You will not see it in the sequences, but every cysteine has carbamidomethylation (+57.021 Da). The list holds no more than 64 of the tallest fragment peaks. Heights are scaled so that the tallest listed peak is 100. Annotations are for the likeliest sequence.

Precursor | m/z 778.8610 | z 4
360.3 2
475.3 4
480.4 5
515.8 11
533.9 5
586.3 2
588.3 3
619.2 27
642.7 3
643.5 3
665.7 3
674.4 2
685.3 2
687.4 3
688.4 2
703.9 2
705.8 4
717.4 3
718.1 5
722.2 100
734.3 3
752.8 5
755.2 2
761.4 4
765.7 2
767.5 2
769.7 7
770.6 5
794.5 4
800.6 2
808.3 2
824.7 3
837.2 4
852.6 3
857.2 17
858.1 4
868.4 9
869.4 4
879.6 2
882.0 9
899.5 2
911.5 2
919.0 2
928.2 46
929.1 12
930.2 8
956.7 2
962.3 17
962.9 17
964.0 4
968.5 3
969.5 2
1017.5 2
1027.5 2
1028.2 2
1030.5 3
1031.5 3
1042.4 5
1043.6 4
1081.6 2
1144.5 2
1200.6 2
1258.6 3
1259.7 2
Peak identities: y13²⁺ = 794.5; y15²⁺ +GI = 879.6; y16²⁺ +P = 928.2; y16³⁺ = 619.2; y18²⁺ +QA = 1027.5; y22³⁺ = 868.4; y25³⁺ +PGQ = 962.3; b6 = 674.4; b11 = 1258.6; y19-H2O³⁺ = 722.2; b9-NH3 = 1042.4; b9-NH3 isotope = 1043.6; b11 isotope = 1259.7
Putative IDs:
- DLPGQYQEQQAPGIYENDPSHRDDIAR (firm, 99%)
Modified residues: none
Theoretical neutral mass: 3111.4282 Da
Mass error: -4.3 ppm
Explained intensity: 51%
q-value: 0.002
Protein match: LIM domain and actin-binding protein 1 (CGI_10012729, K1QT91)

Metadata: Species of origin: Magallana gigas. Sample details: material: gill mitochondria; extract: phosphoprotein-enriched mitochondrial proteins. Enzymatic digestion was performed using trypsin. Fragments were measured at unit resolution, so match them within 0.5 m/z.